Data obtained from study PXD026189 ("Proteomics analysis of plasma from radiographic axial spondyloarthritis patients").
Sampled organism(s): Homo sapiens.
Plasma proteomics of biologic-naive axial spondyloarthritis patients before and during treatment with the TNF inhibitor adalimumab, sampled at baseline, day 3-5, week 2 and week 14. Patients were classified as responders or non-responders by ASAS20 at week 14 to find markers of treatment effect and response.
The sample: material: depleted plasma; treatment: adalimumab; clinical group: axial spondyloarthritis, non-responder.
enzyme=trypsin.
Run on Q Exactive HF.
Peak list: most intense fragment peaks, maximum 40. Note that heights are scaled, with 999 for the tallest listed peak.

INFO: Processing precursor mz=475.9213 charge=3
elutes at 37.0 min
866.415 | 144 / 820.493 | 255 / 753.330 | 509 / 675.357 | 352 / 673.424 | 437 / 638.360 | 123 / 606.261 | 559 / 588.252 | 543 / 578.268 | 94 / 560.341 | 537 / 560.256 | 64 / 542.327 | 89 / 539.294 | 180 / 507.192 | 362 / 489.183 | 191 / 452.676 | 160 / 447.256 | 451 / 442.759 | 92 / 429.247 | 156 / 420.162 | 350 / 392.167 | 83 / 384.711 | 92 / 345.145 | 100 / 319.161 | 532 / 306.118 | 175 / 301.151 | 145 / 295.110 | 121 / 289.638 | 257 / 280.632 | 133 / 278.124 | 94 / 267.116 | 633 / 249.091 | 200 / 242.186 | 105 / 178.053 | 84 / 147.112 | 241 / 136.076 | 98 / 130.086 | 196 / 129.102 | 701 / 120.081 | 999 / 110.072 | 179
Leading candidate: (-17.03)-QGHNSVFLIKGDK
Reliability: 99%
Monoisotopic mass: 1424.7412 Da
Precursor mass error: +0.6 ppm
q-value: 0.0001
Precursor neutral mass: 1424.742 Da
Fragment assignments: {"110.07": "H immonium", "120.08": "F immonium", "129.10": "y1-H2O", "130.09": "y1-NH3", "147.11": "y1", "242.19": "int IK", "278.12": "a3", "301.15": "y3-H2O", "306.12": "b3", "319.16": "y3", "392.17": "a4", "420.16": "b4", "429.25": "y4-H2O", "447.26": "y4", "489.18": "b5-H2O", "507.19": "b5", "542.33": "y5-H2O", "560.34": "y5", "578.27": "a6", "588.25": "b6-H2O", "606.26": "b6", "673.42": "y6", "753.33": "b7", "820.49": "y7", "866.42": "b8"}